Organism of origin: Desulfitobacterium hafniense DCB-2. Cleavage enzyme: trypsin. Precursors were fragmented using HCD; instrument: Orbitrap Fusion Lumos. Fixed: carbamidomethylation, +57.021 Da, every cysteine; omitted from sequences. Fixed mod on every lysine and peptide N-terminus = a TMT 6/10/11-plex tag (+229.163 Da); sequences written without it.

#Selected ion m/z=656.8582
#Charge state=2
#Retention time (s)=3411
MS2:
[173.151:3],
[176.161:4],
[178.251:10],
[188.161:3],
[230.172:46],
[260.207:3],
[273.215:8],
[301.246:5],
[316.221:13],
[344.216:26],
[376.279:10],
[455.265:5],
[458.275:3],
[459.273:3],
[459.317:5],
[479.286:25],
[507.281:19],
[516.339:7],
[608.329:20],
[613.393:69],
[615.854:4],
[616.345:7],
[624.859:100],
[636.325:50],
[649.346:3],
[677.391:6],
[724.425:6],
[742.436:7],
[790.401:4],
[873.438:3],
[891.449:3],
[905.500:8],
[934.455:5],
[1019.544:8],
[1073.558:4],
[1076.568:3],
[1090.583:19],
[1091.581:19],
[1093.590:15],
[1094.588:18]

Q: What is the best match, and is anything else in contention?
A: NYEPGM(ox)K
Est. probability: 99%
Other contenders: none

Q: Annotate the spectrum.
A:
- y1, 376.279
- y4, 677.391
- b1, 344.216
- b2, 507.281
- b3, 636.325
- b5, 790.401
- y2-CH4SO, 459.317
- y3-CH4SO, 516.339
- y4-CH4SO, 613.393
- y5-CH4SO, 742.436
- y6-CH4SO, 905.500
- b6-CH4SO, 873.438
- a1, 316.221
- a2, 479.286
- a3, 608.329
- prec-CH4SO^2+, 624.859
- tag ion, 230.172

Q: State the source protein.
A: Fumarylacetoacetate (FAA) hydrolase (Dhaf_1979, B8FRA4), residues 67 to 73.